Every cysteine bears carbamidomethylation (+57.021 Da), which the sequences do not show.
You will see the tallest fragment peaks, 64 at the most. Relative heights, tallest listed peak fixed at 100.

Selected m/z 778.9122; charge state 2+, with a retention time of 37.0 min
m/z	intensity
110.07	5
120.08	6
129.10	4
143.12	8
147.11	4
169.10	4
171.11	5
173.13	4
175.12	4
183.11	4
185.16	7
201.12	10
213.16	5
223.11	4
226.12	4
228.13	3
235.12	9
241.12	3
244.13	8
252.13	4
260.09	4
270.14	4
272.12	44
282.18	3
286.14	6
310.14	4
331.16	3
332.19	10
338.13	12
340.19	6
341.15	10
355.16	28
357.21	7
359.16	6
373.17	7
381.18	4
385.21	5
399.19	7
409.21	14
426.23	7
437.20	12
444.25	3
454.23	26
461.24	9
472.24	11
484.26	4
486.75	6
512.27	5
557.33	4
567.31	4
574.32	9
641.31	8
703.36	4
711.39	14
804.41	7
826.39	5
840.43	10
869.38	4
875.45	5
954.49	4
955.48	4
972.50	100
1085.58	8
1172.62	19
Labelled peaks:
ion	m/z
y1+ +K	147.11
y3+ +GQ	332.19
y4+ +E	461.24
y5+ +L	574.32
y6+ +E	703.36
y7+ +T	804.41
y8+ +A	875.45
y9+ +P	972.50
y9++	486.75
y10+ +L	1085.58
y11+ +S	1172.62
b3+ +GDV	272.12
b4+ +I	385.21
b5+ +S	472.24
y1-H2O+	129.10
y9-H2O+	954.49
y9-NH3+	955.48
b5-H2O+	454.23
b6-H2O+	567.31
a3+	244.13
a4+	357.21
a5+	444.25
internal-PA	169.10
internal-IS-CO	173.13
internal-IS-H2O	183.11
internal-VI-CO	185.16
internal-IS	201.12
internal-VI	213.16
internal-PAT-H2O	252.13
internal-PAT	270.14
internal-LPA	282.18
internal-PATE	399.19
internal-PATEL	512.27
internal-PATELE	641.31
Top hit: GDVISLPATELEGQK
Reliability: 99%
Runners-up: none in contention
Formula: C67H113N17O25; Mass error: +0.3 ppm; Explained intensity: 63%; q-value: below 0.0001; Source protein: Phosphoribosylamine--glycine ligase (purD, B6ENA9); Residues: 348-362; Neutral mass: 1555.810 Da; Stretches of unproven order: G1-V3, G13-Q14

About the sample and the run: Sampled organism(s): Aliivibrio salmonicida LFI1238. The study tests whether the fish pathogen Aliivibrio salmonicida LFI1238 can degrade and use chitin despite gene decay in its chitinolytic pathway. Proteomics was done on cultures grown on beta-chitin as the sole carbon source, split into supernatant, cell pellet and substrate-bound fractions, to detect the chitinase and lytic polysaccharide monooxygenases. Experimental condition: strain: LFI1238; medium: minimal medium with 1% beta-chitin as sole carbon source; time: mid-exponential phase. Enzyme: trypsin. Which instrument and fragmentation? Q Exactive and HCD.